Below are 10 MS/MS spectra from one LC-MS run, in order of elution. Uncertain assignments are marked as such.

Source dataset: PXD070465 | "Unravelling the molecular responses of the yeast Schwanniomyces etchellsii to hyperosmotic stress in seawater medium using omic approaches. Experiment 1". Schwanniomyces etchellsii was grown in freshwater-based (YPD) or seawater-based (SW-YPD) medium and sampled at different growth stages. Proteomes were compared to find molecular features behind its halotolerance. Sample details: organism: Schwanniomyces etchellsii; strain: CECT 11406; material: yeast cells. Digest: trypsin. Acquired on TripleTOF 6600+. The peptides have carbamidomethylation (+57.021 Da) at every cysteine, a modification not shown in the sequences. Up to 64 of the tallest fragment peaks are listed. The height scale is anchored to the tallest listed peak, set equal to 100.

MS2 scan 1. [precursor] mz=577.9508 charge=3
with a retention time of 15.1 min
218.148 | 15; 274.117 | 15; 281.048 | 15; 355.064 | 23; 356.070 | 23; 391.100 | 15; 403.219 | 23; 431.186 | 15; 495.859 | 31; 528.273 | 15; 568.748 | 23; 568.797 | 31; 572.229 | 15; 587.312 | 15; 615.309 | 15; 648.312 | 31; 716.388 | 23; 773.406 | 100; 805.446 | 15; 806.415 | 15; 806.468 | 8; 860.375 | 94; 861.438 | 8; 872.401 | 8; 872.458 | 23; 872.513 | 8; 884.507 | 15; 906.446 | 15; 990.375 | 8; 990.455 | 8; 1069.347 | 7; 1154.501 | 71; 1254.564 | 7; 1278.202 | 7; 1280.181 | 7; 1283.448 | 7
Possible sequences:
1) KAIAACTGVPDGEWEK | 0.60
Matched peaks:
716.388 → b7
773.406 → b8
860.375 → y7
872.458 → b9

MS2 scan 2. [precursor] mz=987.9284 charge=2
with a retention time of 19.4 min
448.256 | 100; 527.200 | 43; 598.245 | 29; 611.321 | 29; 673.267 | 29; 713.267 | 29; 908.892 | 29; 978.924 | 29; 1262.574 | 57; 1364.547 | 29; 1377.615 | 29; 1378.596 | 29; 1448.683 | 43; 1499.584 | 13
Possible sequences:
1) TGHCAADGSVYNMYPGFK | 0.90
Calculated monoisotopic mass: 1973.8400 Da | Precursor mass error: +1.1 ppm | Backbone bonds with an ion: 6 of 17 | Residues whose order the peaks leave open: T1-G2, H3-A5, G8-M13, P15-K18
Matched peaks:
448.256 → y4
527.200 → b5
598.245 → b6
611.321 → y5
713.267 → b7
908.892 → y16^2+
978.924 → p-18^2+
1262.574 → y11
1364.547 → b13
1377.615 → y12

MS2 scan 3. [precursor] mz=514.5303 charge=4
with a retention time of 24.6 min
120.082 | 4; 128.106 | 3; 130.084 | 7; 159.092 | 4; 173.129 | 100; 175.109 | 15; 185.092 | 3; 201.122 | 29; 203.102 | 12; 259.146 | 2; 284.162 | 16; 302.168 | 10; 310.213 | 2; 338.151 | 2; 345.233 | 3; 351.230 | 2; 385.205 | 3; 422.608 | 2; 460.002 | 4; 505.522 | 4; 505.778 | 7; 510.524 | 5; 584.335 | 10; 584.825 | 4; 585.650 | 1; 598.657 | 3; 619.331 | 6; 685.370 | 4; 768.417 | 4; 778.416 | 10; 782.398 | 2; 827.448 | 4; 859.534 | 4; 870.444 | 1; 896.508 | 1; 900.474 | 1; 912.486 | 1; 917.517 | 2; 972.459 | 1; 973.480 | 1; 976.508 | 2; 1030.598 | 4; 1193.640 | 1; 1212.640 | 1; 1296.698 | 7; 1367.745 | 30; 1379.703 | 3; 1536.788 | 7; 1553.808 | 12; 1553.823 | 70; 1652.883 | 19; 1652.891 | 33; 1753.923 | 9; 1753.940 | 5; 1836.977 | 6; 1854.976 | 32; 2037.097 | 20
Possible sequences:
1) SLTTVWAEHLSEEIKRR | 0.99
Calculated monoisotopic mass: 2054.0909 Da | Precursor mass error: +0.6 ppm | Backbone bonds with an ion: 10 of 16 | Residues whose order the peaks leave open: S1-L2, S11-E12, E13-R17
Matched peaks:
159.092 → immonium W
173.129 → a2
175.109 → int(TT-28)
185.092 → int(TT-18)
201.122 → b2
203.102 → int(TT)
284.162 → b3-18
302.168 → b3
351.230 → y5^2+
385.205 → b4-18
584.335 → y9^2+
768.417 → y12-18^2+
870.444 → b8-18
900.474 → y7-17
917.517 → y7
1030.598 → y8
1296.698 → y10
1367.745 → y11
1536.788 → y12-17
1553.823 → y12
1652.883 → y13
1753.940 → y14
1836.977 → y15-18
1854.976 → y15

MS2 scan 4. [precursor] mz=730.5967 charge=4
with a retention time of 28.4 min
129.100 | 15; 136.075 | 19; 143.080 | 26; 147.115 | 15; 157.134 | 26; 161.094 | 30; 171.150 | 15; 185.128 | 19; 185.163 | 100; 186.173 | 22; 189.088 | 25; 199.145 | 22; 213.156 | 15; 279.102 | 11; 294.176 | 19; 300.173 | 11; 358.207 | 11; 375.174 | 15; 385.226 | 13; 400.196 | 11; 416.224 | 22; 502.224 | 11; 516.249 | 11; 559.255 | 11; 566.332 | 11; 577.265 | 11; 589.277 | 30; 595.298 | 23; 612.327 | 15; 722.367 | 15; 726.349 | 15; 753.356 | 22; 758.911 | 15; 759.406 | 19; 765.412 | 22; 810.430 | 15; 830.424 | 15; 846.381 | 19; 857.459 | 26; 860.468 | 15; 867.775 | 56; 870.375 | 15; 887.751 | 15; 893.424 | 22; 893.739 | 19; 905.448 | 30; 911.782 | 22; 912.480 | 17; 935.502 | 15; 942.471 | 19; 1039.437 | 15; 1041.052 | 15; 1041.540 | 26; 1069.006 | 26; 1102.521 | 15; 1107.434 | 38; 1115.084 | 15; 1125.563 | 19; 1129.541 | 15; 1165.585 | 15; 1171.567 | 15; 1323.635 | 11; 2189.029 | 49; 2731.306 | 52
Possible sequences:
1) STAGDTHLGGEDFDNRLVNHFVNEFK | 0.90
Calculated monoisotopic mass: 2918.3583 Da | Precursor mass error: -0.2 ppm | Backbone bonds with an ion: 7 of 25 | Residues whose order the peaks leave open: S1-T2, A3-H7, L8-D14, N15-R16, L17-H20, F21-E24
Matched peaks:
147.115 → y1
161.094 → a2
189.088 → b2
294.176 → y2
416.224 → y10^3+
726.349 → p-17^4+
758.911 → y12^2+
765.412 → y6-18
1069.006 → b20^2+
1125.563 → y19^2+
2731.306 → y24

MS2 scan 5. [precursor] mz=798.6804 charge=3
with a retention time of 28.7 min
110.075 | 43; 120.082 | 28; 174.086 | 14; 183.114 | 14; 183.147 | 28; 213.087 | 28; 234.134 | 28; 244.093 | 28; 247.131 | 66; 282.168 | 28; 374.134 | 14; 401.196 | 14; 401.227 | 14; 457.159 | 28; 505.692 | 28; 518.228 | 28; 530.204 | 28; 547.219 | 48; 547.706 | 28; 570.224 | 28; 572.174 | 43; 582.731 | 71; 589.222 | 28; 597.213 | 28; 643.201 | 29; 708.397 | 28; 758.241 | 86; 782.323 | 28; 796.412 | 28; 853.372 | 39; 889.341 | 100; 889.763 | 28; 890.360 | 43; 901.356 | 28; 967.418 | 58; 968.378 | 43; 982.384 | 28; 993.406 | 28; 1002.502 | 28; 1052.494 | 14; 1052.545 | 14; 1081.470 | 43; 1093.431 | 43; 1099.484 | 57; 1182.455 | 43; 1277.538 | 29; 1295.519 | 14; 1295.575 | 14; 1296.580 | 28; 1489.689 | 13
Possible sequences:
1) YQQEM(ox)DQATALPLPDEDDADL | 0.60
Matched peaks:
247.131 → y2
457.159 → int(PDED)
530.204 → y5-18
889.341 → y8
1081.470 → y10-18
1093.431 → b9-18
1099.484 → y10
1182.455 → b10
1277.538 → b11-18
1295.575 → b11

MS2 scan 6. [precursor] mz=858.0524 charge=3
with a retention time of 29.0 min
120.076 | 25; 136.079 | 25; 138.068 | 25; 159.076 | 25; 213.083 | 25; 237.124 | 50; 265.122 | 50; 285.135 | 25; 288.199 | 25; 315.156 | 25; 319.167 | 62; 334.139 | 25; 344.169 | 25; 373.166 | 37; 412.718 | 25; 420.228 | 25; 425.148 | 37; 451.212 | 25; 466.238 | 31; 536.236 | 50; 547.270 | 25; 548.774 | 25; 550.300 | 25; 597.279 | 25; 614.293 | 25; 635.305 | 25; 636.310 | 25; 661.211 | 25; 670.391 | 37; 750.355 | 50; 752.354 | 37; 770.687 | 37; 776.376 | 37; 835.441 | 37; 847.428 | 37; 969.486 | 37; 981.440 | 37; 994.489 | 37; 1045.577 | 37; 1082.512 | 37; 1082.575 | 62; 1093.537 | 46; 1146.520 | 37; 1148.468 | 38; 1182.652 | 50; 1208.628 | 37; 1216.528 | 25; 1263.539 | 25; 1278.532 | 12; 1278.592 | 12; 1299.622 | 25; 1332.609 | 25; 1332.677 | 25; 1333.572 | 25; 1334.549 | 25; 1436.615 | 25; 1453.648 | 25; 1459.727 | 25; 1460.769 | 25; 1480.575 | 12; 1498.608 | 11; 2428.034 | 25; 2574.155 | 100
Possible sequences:
1) TYCLQHVEDEGFTEIHFFGDK | 0.90
Calculated monoisotopic mass: 2571.1376 Da | Precursor mass error: -0.9 ppm | Backbone bonds with an ion: 6 of 20 | Residues whose order the peaks leave open: T1-Y2, L4-F12, T13-I15, H16-F17, G19-K21
Matched peaks:
136.079 → immonium Y
237.124 → a2
265.122 → b2
319.167 → y3
425.148 → b3
466.238 → y4
547.270 → y9^2+
750.355 → y6
1093.537 → y9

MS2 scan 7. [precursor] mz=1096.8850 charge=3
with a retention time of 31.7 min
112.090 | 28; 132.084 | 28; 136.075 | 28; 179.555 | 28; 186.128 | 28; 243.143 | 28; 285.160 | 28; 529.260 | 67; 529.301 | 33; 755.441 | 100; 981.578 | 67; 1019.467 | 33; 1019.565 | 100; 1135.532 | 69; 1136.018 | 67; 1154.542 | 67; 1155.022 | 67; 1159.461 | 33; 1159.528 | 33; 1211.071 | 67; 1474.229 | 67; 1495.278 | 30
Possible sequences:
1) DGKLDLLLLGCGPDGHTCSLFPGHPLLEEK | 0.60
Matched peaks:
529.260 → b5
755.441 → b7
1019.565 → y9
1135.532 → b21^2+
1154.542 → y21^2+
1211.071 → y22^2+

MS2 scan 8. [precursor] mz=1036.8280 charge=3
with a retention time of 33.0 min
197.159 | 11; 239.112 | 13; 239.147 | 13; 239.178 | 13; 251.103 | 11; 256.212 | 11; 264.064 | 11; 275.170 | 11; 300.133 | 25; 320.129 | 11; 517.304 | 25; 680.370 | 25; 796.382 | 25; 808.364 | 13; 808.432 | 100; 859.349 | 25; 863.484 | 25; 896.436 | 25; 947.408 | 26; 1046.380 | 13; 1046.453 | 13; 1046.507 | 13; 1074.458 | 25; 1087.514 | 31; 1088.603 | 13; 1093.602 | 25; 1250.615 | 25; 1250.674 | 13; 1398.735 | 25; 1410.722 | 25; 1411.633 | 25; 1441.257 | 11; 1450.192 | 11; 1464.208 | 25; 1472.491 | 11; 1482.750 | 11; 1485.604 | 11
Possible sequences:
1) HLNICGTVGSIDNDMATTDATIGAYSALAR | 0.60
Matched peaks:
517.304 → y5
680.370 → y6
796.382 → b7
808.432 → y8
1093.602 → y11
1410.722 → y14

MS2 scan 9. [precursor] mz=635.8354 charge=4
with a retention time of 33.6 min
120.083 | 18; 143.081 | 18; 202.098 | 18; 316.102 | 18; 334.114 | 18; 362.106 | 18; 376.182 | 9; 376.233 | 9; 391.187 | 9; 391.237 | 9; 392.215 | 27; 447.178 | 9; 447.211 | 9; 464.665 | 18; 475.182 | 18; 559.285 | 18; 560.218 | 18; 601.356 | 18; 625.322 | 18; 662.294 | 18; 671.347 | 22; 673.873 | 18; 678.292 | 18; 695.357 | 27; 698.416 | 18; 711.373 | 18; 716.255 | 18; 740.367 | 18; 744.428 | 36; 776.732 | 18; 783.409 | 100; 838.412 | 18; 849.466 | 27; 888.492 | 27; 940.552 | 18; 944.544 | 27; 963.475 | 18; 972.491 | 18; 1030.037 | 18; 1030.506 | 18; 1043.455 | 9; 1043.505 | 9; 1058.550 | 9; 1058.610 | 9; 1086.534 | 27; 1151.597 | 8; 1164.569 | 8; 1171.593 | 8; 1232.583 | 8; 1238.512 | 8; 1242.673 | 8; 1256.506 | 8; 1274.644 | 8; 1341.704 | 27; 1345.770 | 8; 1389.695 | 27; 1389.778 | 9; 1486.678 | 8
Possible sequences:
1) AAIILDDMIDKPNSFISAAEHLR | 0.90
Calculated monoisotopic mass: 2539.3105 Da | Precursor mass error: +0.8 ppm | Backbone bonds with an ion: 7 of 22 | Residues whose order the peaks leave open: L5-D6, D7-M8, I9-K11, P12-I16, S17-E20, H21-R23
Matched peaks:
120.083 → immonium F
143.081 → b2
362.106 → int(DDM)
392.215 → y7^2+
671.347 → y12^2+
740.367 → b14-18^2+
783.409 → y7
849.466 → y15^2+
963.475 → y17-18^2+
972.491 → y17^2+
1058.550 → b20^2+
1086.534 → y19^2+
1341.704 → y12

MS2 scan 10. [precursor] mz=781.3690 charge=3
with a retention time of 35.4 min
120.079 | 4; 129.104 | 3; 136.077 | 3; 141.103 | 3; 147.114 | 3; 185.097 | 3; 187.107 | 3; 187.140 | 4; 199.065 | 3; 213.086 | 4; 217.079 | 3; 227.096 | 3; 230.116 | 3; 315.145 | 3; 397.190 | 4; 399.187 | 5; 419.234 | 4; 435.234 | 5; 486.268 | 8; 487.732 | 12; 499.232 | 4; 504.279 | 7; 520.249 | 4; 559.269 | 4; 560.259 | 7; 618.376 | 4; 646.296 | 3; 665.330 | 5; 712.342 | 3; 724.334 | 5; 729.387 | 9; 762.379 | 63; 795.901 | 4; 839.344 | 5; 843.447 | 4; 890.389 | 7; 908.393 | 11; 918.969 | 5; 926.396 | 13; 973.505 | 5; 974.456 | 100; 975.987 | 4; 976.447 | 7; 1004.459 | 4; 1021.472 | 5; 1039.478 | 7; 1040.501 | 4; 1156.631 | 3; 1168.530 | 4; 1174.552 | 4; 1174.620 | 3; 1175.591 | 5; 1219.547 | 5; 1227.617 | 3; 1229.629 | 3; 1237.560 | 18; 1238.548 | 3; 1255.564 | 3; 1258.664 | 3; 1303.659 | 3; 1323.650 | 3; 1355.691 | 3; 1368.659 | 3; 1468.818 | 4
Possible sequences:
1) QWVYFDSLESLPDPTEYPR | 0.99
Calculated monoisotopic mass: 2341.0903 Da | Precursor mass error: -2.2 ppm | Backbone bonds with an ion: 10 of 18 | Residues whose order the peaks leave open: Q1-W2, V3-F5, D6-S7, P12-D13, T15-E16, Y17-R19
Matched peaks:
120.079 → immonium F
136.077 → immonium Y
213.086 → int(PD)
315.145 → b2
397.190 → b3-17
435.234 → y3
487.732 → y8^2+
559.269 → b4-18
665.330 → y5
724.334 → b5
762.379 → y6
908.393 → b7-18
926.396 → b7
974.456 → y8
1021.472 → b8-18
1039.478 → b8
1168.530 → b9
1237.560 → b10-18
1238.548 → b10-17
1255.564 → b10
1368.659 → b11